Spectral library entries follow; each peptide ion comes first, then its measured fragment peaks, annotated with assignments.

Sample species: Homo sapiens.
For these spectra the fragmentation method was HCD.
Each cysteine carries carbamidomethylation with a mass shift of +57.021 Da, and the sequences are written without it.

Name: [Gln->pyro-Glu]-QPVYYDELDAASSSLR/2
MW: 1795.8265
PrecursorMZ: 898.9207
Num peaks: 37
136.0757 687 imm Y
138.6836 59
147.1122 59
158.0916 52 y1-NH3
159.0918 144
175.1192 162 y1
233.6468 77
245.0748 99 internal-DE
280.1653 182 a3
298.1411 85
299.1384 110
319.1213 473
347.1178 155
393.8419 92
442.1613 176 internal-YYD
442.2773 146
443.2284 550 a4
468.2139 104
471.2242 568 b4
475.2021 102
476.1580 104
549.2988 443 y5
620.3381 341 y6
634.2850 175 b5
691.3742 351 y7
800.9263 131
801.4326 180
806.4006 652 y8
880.0685 109
919.4841 552 y9
1048.5249 188 y10
1163.5529 999 y11
1197.5347 129
1321.6031 130
1326.6278 398 y12
1450.6389 161
1763.7559 121
Probability correct: 0.99

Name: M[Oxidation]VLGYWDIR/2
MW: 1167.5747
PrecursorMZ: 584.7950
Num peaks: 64
101.0713 90
102.0554 62
110.0714 75
120.0809 299
127.0870 70
129.1024 112
136.0757 377 imm Y
137.1035 58
137.1164 96
143.1180 83 internal-LG-CO
147.1129 79
155.1176 228
155.1274 103
159.0916 124 imm W
159.1127 54
169.0972 81
171.1125 56 internal-LG
173.1283 70
175.1192 168 y1
183.1131 75 b2-CH4SO
185.1283 94
187.1079 60
199.1808 62
201.1241 81 internal-DI-CO
207.1121 72
215.1396 59
219.1160 999 a2
221.1292 72
227.1019 69
227.1757 56
229.1169 85 internal-DI
243.1339 85
244.0927 79
247.1109 441 b2
249.1234 62
249.1596 190
254.1964 69
268.1652 85
277.1546 75
278.1511 134
288.2028 695 y2
296.1968 77 b3-CH4SO
332.1599 85
340.1867 69
358.1601 66
360.1949 245 b3
403.2328 106 y3
471.2786 61
516.2707 81
552.7938 51 p-CH4SO 2+
575.3450 133
589.3087 103 y4
608.4225 51
658.3177 54
675.3469 93
709.4686 62
752.3683 88 y5
809.3939 618 y6
811.5170 53
868.4578 61
891.5013 136
922.4775 614 y7
1021.5461 64 y8
1031.5292 93
Probability correct: 0.99

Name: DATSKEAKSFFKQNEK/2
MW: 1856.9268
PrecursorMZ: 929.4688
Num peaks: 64
129.1026 999 y1-H2O
159.0768 290 a2
171.0768 104
187.0716 193 b2
198.1239 92 internal-SK-H2O
216.1346 537 internal-SK
240.1342 108
242.1123 97
258.1449 126 y2-H2O
270.1088 240 b3-H2O
288.1192 227 b3
317.1835 96 internal-TSK
357.1407 322 b4-H2O
373.1742 136 y3-NH3
375.1518 92 b4
390.1994 407 y3
446.2254 86 internal-TSKE
500.2461 246 y4-H2O
501.2318 375 y4-NH3
503.2449 110 b5
517.2618 106
518.2594 327 y4
614.2772 364 b6-H2O
629.3251 88 y5-NH3
632.2885 514 b6
638.3587 98
646.3521 359 y5
685.3192 98 b7-H2O
703.3256 333 b7
742.3951 87 y12 2+
776.3864 88 y6-NH3
785.9133 84 y13 2+
786.4117 116 y13 2+ isotope
792.3860 94
793.4163 265 y6
831.4156 129 b8
836.4366 89 y14 2+
838.4489 117
856.4183 158 b15 2+
865.4344 97
871.9575 142 y15 2+
872.4562 175 y15 2+ isotope
882.4139 105
920.4647 134 p-H2O 2+
920.9580 364 p-NH3 2+
940.4861 233 y7
1009.5125 126 y8-H2O
1010.5055 144 y8-NH3
1027.5232 583 y8
1065.5221 102 b10
1080.5521 113
1155.6204 348 y9
1209.6278 152 y10-NH3
1212.5914 165 b11
1226.6550 525 y10
1337.6904 148 y11-H2O
1338.6824 189 y11-NH3
1339.6647 97
1340.6904 148 b12
1355.6968 476 y11
1450.7485 94 b13-H2O
1468.7413 106 b13
1483.7909 128 y12
1570.8114 96 y13
Probability correct: 0.99